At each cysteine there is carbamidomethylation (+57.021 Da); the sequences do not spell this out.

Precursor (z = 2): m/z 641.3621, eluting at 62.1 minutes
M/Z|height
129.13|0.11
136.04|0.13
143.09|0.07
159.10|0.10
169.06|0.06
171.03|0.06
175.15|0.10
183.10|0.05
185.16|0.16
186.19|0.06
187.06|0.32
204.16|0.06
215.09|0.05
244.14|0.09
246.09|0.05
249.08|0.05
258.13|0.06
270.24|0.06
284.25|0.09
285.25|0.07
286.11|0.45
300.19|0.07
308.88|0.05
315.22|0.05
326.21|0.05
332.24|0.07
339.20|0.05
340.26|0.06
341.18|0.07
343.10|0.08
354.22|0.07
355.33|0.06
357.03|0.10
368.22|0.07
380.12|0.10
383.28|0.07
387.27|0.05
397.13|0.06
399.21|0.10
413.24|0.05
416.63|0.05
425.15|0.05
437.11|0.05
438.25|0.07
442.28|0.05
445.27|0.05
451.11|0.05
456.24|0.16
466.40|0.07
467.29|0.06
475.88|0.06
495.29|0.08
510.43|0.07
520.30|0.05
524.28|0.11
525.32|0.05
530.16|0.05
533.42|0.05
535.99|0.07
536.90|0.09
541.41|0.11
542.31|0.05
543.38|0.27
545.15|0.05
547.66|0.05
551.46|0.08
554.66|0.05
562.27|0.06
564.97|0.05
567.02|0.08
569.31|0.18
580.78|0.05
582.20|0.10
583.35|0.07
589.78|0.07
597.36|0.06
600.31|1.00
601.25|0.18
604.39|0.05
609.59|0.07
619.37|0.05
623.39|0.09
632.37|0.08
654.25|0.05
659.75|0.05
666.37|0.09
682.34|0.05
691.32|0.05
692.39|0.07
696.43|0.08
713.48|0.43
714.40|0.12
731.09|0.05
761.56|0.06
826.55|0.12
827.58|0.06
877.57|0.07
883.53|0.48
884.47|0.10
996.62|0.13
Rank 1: GEVIGLLGPNGAGK
How sure: 0.99
Modified residues: none
Elemental formula: C56H96N16O18
Monoisotopic mass: 1280.7089 Da
Mass error: +0.6 ppm
Matched intensity: 49%
Bonds covered: 9 of 13
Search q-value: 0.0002
Measured neutral mass: 1280.710 Da
What each peak is: y2 204.16, y4 332.24, y6 543.38, y7 600.31, y8 713.48, y9 826.55, y10 883.53, y11 996.62, b2 187.06, b3 286.11, b4 399.21, b5 456.24, b6 569.31, b7 682.34, y1-H2O 129.13, b2-H2O 169.06, b5-H2O 438.25, a2 159.10, a6 541.41, precursor-H2O++ 632.37, y7 13C 601.25, y8 13C 714.40, y9 13C 827.58, y10 13C 884.47

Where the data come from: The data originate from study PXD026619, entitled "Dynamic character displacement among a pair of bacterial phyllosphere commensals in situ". The study's record names Rhizobium sp. Leaf68 and Sphingomonas sp. Leaf257. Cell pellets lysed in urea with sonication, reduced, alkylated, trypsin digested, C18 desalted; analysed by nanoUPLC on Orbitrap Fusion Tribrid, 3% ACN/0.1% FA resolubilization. Protein cleavage by trypsin. Fragmentation by HCD; spectra measured on Orbitrap Fusion. Expect fragment mass errors of up to 0.5 m/z.